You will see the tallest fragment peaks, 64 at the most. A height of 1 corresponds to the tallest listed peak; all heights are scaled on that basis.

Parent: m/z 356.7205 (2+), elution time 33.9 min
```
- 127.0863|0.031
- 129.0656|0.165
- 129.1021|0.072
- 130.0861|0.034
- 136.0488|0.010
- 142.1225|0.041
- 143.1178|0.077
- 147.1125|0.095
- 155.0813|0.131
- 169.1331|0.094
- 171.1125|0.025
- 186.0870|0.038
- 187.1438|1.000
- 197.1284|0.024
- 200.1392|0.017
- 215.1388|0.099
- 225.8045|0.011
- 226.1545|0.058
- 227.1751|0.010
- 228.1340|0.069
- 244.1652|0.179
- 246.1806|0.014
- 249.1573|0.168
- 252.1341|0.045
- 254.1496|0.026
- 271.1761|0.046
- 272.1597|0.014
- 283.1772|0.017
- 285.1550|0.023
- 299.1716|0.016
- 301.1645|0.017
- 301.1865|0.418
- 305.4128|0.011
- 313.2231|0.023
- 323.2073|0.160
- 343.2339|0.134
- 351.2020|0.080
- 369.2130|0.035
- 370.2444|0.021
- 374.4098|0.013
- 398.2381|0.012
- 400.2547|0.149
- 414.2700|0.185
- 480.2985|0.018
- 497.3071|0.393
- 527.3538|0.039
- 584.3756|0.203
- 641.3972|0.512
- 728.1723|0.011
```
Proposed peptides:
1. AGGLIGPK	very high, 99%
Mods: none | Chemical formula: C32H57N9O9 | Monoisotopic mass: 711.4279 Da | Share of listed intensity explained: 42% | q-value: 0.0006
Interpreted peaks: 129.0656 b2, 129.1021 y1-H2O, 130.0861 y1-NH3, 147.1125 y1, 186.0870 b3, 226.1545 y2-H2O, 228.1340 internal-GGL, 244.1652 y2, 271.1761 a4, 283.1772 y3-H2O, 299.1716 b4, 301.1865 y3, 414.2700 y4, 527.3538 y5, 584.3756 y6, 641.3972 y7

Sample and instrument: Species of origin: Marchantia polymorpha. Enzymatic digestion was performed using trypsin. Acquisition details: instrument Orbitrap Exploris 480, fragmentation HCD.